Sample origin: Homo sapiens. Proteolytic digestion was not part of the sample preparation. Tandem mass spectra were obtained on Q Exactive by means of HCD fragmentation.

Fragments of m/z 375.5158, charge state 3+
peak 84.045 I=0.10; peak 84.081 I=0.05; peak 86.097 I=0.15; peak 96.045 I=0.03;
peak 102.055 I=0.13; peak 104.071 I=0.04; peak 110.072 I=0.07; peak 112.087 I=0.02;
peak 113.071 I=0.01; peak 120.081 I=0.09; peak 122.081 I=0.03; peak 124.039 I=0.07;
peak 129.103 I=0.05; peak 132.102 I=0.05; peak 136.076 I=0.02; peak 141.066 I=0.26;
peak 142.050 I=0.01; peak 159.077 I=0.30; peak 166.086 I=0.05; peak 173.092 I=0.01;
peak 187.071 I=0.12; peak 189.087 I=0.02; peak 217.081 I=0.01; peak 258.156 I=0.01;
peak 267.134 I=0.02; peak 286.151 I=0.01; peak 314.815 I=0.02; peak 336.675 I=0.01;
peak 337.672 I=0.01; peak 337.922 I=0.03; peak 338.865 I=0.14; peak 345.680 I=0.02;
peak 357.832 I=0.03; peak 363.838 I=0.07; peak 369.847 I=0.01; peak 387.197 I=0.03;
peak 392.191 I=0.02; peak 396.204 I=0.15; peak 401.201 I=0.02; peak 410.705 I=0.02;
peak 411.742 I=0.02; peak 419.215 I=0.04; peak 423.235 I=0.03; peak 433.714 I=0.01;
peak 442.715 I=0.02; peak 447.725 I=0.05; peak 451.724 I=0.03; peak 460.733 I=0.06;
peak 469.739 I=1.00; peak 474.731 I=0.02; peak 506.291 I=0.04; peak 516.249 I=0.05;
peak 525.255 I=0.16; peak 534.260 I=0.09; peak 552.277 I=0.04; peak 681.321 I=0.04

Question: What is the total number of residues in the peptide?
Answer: Residues: 9.

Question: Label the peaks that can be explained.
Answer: Imm-E-H2O at 84.045; Imm-E at 102.055; Imm-R-NH3 at 112.087; Imm-F at 120.081; a2 at 159.077; y1 at 166.086; b2 at 187.071; int(TR) at 258.156; y2 at 267.134; int(RE) at 286.151; int(ETR) at 387.197; y6-NH3²⁺ at 410.705; y6²⁺ at 419.215; y3 at 423.235; y7-H2O²⁺ at 460.733; y7²⁺ at 469.739; y8-H2O²⁺ at 525.255; y8²⁺ at 534.260; y4 at 552.277; y5 at 681.321

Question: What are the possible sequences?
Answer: GETREERTF, probability 0.99

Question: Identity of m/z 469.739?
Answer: The peak at m/z 469.739 comes from y7²⁺, that is, the last 7 residues (TREERTF), charge 2+.